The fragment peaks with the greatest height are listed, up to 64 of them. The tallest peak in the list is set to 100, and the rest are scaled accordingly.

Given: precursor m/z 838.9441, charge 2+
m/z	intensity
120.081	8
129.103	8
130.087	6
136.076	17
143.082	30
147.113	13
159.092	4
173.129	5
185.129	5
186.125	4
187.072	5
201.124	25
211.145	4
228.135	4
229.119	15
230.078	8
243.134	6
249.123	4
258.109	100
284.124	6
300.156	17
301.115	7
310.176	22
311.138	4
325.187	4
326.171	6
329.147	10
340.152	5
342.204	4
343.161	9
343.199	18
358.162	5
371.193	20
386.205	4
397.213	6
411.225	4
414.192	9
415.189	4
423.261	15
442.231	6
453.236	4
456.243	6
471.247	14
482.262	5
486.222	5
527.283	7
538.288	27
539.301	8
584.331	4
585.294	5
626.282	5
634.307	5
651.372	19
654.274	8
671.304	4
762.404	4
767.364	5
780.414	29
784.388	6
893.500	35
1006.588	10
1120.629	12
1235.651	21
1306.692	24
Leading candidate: AADLADNLIEIDLYK (0.99)
Modifications: none
Theoretical neutral mass: 1675.8669 Da
Mass error: +4.0 ppm
Intensity explained: 82%
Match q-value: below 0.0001
Order not fixed by the main ion series: none
Fragment ions: 258.109 = b(3), 893.500 = y(7), 143.082 = b(2), 780.414 = y(6), 538.288 = y(4), 201.124 = int. DL-CO, 1306.692 = y(11), 310.176 = y(2), 1235.651 = y(10), 371.193 = b(4), 651.372 = y(5), 343.199 = a(4), 300.156 = int. ADL, 136.076 = imm. Y, 229.119 = int. DL, 423.261 = y(3), 471.247 = int. IEID, 147.113 = y(1), 1120.629 = y(9), 1006.588 = y(8), 343.161 = int. DNL, 654.274 = b(7)-NH3, 129.103 = y(1)-H2O, 230.078 = int. DN, 301.115 = int. ADN, 243.134 = int. IE, 456.243 = int. DNLI, 784.388 = b(8), 130.087 = y(1)-NH3, 442.231 = b(5), 185.129 = int. LA, 767.364 = b(8)-NH3, 358.162 = int. EID, 340.152 = int. EID-H2O, 187.072 = int. AD, 762.404 = y(6)-H2O, 671.304 = b(7), 228.135 = int. NL, 342.204 = int. IDL

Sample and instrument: The peptides result from digestion with trypsin. The fragmentation method was HCD.